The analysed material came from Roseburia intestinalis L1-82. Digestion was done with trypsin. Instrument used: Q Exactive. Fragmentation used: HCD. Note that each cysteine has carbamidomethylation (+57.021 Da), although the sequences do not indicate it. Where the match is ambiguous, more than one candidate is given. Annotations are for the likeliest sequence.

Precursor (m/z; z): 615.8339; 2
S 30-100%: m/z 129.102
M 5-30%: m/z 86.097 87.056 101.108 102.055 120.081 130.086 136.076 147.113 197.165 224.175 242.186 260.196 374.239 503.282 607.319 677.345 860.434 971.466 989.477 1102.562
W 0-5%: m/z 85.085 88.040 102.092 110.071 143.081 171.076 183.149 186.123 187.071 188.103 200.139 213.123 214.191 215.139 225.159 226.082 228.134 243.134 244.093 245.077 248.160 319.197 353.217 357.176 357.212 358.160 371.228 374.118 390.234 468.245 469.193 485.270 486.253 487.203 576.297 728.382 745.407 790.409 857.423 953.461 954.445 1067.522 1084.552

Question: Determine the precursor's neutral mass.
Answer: With 1.00728 as the proton mass, (m/z − 1.00728) × 2 = 1229.653 Da.

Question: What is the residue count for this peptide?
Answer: Residues: 10.

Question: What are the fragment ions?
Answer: 86.097 is Imm-L/I, 87.056 is Imm-N, 88.040 is Imm-D, 101.108 is a(1), 102.055 is Imm-E, 129.102 is y(1)-18, 130.086 is y(1)-17, 147.113 is y(1), 200.139 is int NL-28, 214.191 is a(2), 215.139 is int LE-28, 224.175 is b(2)-18, 225.159 is b(2)-17, 226.082 is int EN-18, 228.134 is int NL, 242.186 is b(2), 243.134 is int LE, 244.093 is int EN, 245.077 is int ED, 260.196 is y(2), 353.217 is b(3)-18, 357.176 is int LEN, 357.212 is y(3)-17, 358.160 is int LED, 371.228 is b(3), 374.118 is int EDE, 374.239 is y(3), 468.245 is b(4)-18, 485.270 is y(4)-18, 486.253 is b(4), 487.203 is int LEDE, 503.282 is y(4), 607.319 is prec-17(2+), 728.382 is b(6), 745.407 is y(6), 857.423 is b(7), 860.434 is y(7), 953.461 is b(8)-18, 954.445 is b(8)-17, 971.466 is b(8), 989.477 is y(8), 1067.522 is b(9)-17, 1084.552 is b(9), 1102.562 is y(9)

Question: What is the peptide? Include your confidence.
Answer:
1. KLEDELENLK, probability 0.99
Likely interfering peptide: KVNFVSDYNVTGEAATK (3+), giving 248.160 is y(2), 319.197 is y(3), 390.234 is y(4), 576.297 is y(6), 677.345 is y(7), 790.409 is b(7)